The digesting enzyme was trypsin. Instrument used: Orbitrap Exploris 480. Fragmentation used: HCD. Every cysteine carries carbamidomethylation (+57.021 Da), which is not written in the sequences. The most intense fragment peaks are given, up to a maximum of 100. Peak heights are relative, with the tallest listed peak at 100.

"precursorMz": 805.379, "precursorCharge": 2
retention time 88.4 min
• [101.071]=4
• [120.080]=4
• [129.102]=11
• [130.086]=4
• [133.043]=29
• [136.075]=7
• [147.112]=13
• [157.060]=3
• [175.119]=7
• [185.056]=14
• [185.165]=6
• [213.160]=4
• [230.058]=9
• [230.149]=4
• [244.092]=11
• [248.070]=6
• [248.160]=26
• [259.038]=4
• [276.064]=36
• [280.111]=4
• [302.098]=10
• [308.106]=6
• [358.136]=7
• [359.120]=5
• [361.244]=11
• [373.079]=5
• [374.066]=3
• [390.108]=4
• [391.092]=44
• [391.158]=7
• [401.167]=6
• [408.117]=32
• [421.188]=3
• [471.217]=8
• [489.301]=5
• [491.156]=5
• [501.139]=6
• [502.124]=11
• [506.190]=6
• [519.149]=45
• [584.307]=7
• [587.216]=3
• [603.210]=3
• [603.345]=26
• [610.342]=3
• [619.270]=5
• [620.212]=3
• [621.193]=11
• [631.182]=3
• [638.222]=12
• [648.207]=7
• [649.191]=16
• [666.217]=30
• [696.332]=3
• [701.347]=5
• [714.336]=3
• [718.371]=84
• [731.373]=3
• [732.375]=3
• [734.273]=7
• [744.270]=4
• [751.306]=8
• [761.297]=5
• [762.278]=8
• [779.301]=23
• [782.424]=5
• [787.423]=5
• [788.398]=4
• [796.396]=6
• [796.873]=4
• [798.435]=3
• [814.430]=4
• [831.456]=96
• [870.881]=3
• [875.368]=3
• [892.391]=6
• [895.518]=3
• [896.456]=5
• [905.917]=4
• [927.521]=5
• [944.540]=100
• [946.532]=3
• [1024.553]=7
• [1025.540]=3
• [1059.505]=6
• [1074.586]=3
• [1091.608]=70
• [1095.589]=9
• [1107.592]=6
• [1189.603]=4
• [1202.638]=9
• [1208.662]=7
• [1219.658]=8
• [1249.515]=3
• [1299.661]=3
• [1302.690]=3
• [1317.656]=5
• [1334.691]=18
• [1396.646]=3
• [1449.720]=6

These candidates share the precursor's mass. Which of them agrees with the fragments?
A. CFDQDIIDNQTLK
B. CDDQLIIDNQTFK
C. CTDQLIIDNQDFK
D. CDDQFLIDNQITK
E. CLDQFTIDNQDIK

Candidate D: CDDQFLIDNQITK.

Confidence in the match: 99%
Assigned peaks: 101.071 = Q immonium, 120.080 = F immonium, 129.102 = y1-H2O, 130.086 = y1-NH3, 133.043 = a1, 147.112 = y1, 230.149 = y2-H2O, 244.092 = internal DQ, 248.070 = a2, 248.160 = y2, 276.064 = b2, 358.136 = internal DNQ, 359.120 = internal DDQ, 361.244 = y3, 373.079 = b3-H2O, 391.092 = b3, 391.158 = internal DQF, 471.217 = internal IDNQ, 489.301 = y4, 491.156 = a4, 501.139 = b4-H2O, 502.124 = b4-NH3, 506.190 = internal DDQF, 519.149 = b4, 603.345 = y5, 610.342 = y10 2+, 638.222 = a5, 648.207 = b5-H2O, 649.191 = b5-NH3, 666.217 = b5, 701.347 = y6-NH3, 718.371 = y6, 751.306 = a6, 761.297 = b6-H2O, 762.278 = b6-NH3, 779.301 = b6, 796.873 = prec-NH3 2+, 814.430 = y7-NH3, 831.456 = y7, 892.391 = b7, 927.521 = y8-NH3, 944.540 = y8, 1074.586 = y9-NH3, 1091.608 = y9, 1202.638 = y10-NH3, 1219.658 = y10, 1249.515 = b10, 1317.656 = y11-NH3, 1334.691 = y11, 1449.720 = y12